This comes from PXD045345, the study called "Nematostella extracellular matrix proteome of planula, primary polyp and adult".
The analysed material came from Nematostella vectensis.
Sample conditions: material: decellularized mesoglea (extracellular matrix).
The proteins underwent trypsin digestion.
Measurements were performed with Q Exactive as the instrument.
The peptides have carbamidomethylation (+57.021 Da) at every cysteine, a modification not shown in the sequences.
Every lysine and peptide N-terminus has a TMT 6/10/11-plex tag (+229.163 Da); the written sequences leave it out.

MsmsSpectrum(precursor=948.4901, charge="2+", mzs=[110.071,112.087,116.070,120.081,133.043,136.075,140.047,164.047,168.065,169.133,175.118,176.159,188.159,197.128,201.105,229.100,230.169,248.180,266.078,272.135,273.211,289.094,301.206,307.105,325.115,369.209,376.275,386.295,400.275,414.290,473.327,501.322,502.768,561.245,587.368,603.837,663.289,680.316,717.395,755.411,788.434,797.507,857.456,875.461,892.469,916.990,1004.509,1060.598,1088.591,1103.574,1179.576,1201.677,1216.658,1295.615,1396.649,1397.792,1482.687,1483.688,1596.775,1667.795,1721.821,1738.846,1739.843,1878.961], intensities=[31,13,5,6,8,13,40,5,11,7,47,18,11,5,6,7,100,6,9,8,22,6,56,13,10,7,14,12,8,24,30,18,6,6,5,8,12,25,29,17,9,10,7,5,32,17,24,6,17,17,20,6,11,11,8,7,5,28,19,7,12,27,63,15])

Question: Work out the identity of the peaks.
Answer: 112.087 [imm(R-NH3)] | 136.075 [imm(Y)] | 175.118 [y1+] | 230.169 [intact tag] | 272.135 [y2-NH3+] | 273.211 [a1+] | 301.206 [b1+] | 386.295 [a2+] | 414.290 [b2+] | 473.327 [a3+] | 501.322 [b3+] | 663.289 [y5-NH3+] | 680.316 [y5+] | 717.395 [b5+] | 788.434 [b6+] | 857.456 [b7-H2O+] | 875.461 [b7+] | 892.469 [y7+] | 1004.509 [b8+] | 1103.574 [b9+] | 1179.576 [y10+] | 1216.658 [b10+] | 1482.687 [y13+]

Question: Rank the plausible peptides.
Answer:
1) ALSTDASEVLPMYNR (almost certain)

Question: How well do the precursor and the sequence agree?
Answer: With a calculated m/z of 948.4904, the error comes to -0.3 ppm.

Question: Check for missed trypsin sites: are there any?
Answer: Missed cleavages: none.

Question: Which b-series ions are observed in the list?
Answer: b1, b2, b3, b5, b6, b7, b8, b9 and b10.